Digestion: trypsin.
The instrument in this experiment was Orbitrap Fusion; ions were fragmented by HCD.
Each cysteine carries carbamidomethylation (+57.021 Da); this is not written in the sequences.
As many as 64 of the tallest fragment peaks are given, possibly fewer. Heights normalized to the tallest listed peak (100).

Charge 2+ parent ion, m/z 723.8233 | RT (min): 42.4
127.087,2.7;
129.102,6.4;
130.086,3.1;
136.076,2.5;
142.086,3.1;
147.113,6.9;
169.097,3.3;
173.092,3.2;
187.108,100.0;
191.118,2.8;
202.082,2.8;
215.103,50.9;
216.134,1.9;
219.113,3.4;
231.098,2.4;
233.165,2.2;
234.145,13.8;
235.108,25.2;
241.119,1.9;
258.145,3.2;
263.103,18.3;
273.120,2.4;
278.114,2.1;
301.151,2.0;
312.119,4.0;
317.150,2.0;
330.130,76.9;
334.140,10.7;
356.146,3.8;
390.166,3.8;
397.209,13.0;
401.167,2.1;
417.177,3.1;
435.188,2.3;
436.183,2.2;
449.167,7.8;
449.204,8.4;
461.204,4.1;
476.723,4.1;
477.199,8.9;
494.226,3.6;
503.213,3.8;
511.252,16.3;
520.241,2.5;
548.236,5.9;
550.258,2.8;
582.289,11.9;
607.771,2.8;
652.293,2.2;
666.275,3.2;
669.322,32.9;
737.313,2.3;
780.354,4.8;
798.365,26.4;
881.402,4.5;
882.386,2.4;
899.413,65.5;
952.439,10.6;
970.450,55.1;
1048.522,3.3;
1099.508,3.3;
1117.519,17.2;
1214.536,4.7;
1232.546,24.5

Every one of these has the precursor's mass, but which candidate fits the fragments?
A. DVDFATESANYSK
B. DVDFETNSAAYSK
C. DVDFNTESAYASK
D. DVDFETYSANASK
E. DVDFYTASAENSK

Answer: A (DVDFATESANYSK). Totals of matched b and y ions: 15 for A, 9 for B, 8 for C, 8 for D and 8 for E.

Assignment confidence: 99%
Annotated peaks:
y1-H2O	129.102
y1-NH3	130.086
Imm-Y	136.076
y1	147.113
AT internal	173.092
a2	187.108
FA-CO internal	191.118
b2	215.103
y2-H2O	216.134
FA internal	219.113
TE internal	231.098
y2	234.145
DF-CO internal	235.108
DF internal	263.103
SAN internal	273.120
NY internal	278.114
b3-H2O	312.119
b3	330.130
DFA internal	334.140
y3	397.209
DFAT internal	435.188
SANY internal	436.183
a4	449.204
y9-H2O++	476.723
b4	477.199
y4-NH3	494.226
y4	511.252
a5	520.241
b5	548.236
y10-H2O++	550.258
y5	582.289
y11-H2O++	607.771
y6-NH3	652.293
y6	669.322
y7-H2O	780.354
y7	798.365
y8-H2O	881.402
y8-NH3	882.386
y8	899.413
y9-H2O	952.439
y9	970.450
y10-H2O	1099.508
y10	1117.519
y11-H2O	1214.536
y11	1232.546